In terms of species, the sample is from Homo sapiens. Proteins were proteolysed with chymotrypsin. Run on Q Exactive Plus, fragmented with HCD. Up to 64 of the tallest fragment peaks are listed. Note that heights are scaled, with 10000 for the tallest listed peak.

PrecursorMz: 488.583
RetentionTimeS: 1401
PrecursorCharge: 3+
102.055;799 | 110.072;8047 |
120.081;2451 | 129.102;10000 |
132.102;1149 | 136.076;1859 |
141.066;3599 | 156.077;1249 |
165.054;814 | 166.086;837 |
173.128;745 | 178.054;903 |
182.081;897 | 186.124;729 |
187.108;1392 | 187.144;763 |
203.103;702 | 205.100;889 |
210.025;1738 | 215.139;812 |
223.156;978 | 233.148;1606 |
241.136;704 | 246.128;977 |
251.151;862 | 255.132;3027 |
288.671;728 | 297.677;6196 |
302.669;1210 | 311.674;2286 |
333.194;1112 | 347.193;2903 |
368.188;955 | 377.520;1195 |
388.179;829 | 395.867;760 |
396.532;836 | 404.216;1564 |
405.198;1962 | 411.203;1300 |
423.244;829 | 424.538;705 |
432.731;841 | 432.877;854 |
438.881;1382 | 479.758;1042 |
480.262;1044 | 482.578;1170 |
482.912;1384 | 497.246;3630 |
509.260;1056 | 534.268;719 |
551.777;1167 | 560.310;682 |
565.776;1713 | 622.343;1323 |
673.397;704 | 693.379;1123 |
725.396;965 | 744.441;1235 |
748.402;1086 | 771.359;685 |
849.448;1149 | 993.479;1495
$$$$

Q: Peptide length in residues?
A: Residues: 13.

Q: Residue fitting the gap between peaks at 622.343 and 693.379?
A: Taking the difference yields 71.036, in agreement with alanine (A), residue mass 71.037.

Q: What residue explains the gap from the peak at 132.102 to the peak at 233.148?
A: Here the gap is 101.046, a match for threonine (T) with its residue mass of 101.048.

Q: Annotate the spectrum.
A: imm. H (110.072) | y1 (132.102) | b3-NH3++ (203.103) | y2-H2O (215.139) | y2 (233.148) | b4-H2O++ (246.128) | b4++ (255.132) | b5-H2O++ (302.669) | b5++ (311.674) | b6++ (347.193) | b7++ (404.216) | b3-NH3 (405.198) | precursor-H2O+++ (482.578) | precursor-NH3+++ (482.912) | b9++ (497.246) | b4 (509.260) | b10++ (565.776) | b5 (622.343) | b6 (693.379) | y7 (771.359) | b9 (993.479)

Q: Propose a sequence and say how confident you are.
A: HRQSLANADHTTL (confident, 99%)

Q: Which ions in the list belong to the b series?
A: b4, b5, b6, b7, b9 and b10.

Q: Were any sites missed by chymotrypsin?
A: Total missed: 1 (after L5).

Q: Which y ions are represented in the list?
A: y1, y2 and y7.